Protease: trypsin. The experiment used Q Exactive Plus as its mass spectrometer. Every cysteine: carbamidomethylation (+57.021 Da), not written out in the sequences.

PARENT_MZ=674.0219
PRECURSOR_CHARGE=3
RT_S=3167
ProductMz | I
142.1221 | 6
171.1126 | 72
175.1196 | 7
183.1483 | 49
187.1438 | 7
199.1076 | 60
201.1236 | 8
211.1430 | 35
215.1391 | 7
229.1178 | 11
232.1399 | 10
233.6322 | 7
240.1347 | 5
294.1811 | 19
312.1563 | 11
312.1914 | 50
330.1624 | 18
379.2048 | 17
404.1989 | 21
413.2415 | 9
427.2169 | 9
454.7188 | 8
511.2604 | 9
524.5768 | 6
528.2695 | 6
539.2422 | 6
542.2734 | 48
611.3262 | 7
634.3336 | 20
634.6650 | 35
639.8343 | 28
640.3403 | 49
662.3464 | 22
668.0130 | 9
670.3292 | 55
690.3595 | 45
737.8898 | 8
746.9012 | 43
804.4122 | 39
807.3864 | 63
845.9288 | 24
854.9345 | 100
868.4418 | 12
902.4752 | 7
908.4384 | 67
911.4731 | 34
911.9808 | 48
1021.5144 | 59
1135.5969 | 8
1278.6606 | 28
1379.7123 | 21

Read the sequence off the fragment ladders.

The uncharged mass of the precursor at m/z 674.0219 (3+) is 2019.044 Da.

y ions in order from the C-terminus, measured from water plus a proton (19.018):
y1 175.1196: +156.1018 = R
y2 232.1399: +57.0203 = G
y3 379.2048: +147.0649 = F
y4 542.2734: +163.0686 = Y
y5 670.3292: +128.0558 = Q
y6 807.3864: +137.0572 = H
y7 908.4384: +101.0520 = T
y8 1021.5144: +113.0760 = L/I
y? 1278.6606: +257.1462 = possibly E + K, or R + T (order not shown)
y? 1379.7123: +101.0517 = T
From the end of the y ladder to the whole peptide (MH+): 640.34 = an unresolved gap

Starting from a proton (1.007), the b series reads from the N-terminus:
b2 199.1076: +198.1003 = possibly P + T (order not shown)
b3 312.1914: +113.0838 = L/I
b4 413.2415: +101.0501 = T
b5 528.2695: +115.0280 = D

Joining the ladders at b 528.2695 and y 1379.7123: 113.08 = L/I

Sequence with mass gaps: (198.1003 Da)LTDLT(257.1462 Da)LTHQYFGR. Read L as L or I.

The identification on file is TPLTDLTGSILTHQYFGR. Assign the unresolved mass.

Gap 198.1003 -> TP (198.100)
Gap 257.1462 -> GSI (257.138)
Whole peptide: calculated 2019.043 Da, measured 2019.044.

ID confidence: 99%
Ions assigned:
a2 171.1126
y1 175.1196
PL-CO internal 183.1483
LT-CO internal 187.1438
b2 199.1076
SI internal 201.1236
PL internal 211.1430
LT internal 215.1391
DL internal 229.1178
y2 232.1399
b3-H2O 294.1811
b3 312.1914
y3 379.2048
y6 2+ 404.1989
b4 413.2415
PLTD internal 427.2169
y7 2+ 454.7188
y8 2+ 511.2604
b5 528.2695
y4 542.2734
y10 2+ 611.3262
y11 2+ 639.8343
y17 3+ 640.3403
precursor-H2O 3+ 668.0130
y5 670.3292
y12 2+ 690.3595
y13-H2O 2+ 737.8898
y13 2+ 746.9012
y14 2+ 804.4122
y6 807.3864
y15-H2O 2+ 845.9288
y15 2+ 854.9345
b9-H2O 868.4418
y16-H2O 2+ 902.4752
y7 908.4384
y16 2+ 911.4731
y16 2+ isotope 911.9808
y8 1021.5144
y11 1278.6606
y12 1379.7123